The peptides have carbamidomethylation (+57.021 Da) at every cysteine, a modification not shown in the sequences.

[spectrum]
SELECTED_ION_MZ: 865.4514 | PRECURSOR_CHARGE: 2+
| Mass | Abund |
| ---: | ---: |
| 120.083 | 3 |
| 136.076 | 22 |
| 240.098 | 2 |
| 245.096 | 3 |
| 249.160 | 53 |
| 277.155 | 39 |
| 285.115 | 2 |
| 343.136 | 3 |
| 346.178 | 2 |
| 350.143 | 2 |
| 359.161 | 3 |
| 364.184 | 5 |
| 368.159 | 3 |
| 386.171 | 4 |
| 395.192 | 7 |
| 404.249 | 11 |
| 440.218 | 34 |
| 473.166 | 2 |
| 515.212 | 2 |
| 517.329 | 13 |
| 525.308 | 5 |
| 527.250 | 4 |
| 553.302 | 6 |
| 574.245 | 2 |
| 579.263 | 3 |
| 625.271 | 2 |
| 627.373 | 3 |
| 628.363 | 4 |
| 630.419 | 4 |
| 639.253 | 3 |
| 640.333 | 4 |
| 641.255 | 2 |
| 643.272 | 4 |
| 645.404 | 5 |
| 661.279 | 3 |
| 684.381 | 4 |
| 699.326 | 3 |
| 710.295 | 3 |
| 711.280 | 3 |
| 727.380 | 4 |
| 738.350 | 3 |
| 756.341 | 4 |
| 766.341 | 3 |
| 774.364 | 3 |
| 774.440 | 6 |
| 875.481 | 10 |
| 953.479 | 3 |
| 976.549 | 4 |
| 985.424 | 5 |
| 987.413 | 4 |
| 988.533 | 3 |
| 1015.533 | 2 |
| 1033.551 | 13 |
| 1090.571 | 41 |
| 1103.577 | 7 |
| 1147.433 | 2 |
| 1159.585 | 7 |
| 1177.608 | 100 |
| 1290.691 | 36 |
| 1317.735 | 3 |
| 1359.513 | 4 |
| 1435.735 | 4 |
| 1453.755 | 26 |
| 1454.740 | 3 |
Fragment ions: 404.249 (y4); 517.329 (y5 +I); 774.440 (y7 +EQ); 875.481 (y8 +T); 1033.551 (y10 +GT); 1090.571 (y11 +G); 1177.608 (y12 +S); 1290.691 (y13 +I); 1453.755 (y14 +Y); 727.380 (y14++); 277.155 (b2 +YI); 440.218 (b3 +Y); 553.302 (b4 +I); 640.333 (b5 +S); 628.363 (y6-NH3); 1015.533 (y10-H2O); 1159.585 (y12-H2O); 1435.735 (y14-H2O); 249.160 (a2); 525.308 (a4); 346.178 (YIS-H2O internal); 364.184 (YIS internal); 136.076 (Imm-Y)
Ranking:
1. YIYISGGTTEQISGLK (0.99)
PTMs: none
Molecular formula: C78H124N18O26
Error: -3.0 ppm
From protein: Calicin (CCIN, F1ST87)
Residues: 328-343
Taxon: Sus scrofa
Precursor neutral mass: 1728.888 Da
Order not fixed by the main ion series: Y1-I2, G7-T8, E10-Q11, S13-K16

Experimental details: In terms of species, the sample is from Sus scrofa domesticus. Sample conditions: material: spermatozoa. The peptides result from digestion with trypsin. Data were collected on TripleTOF 5600.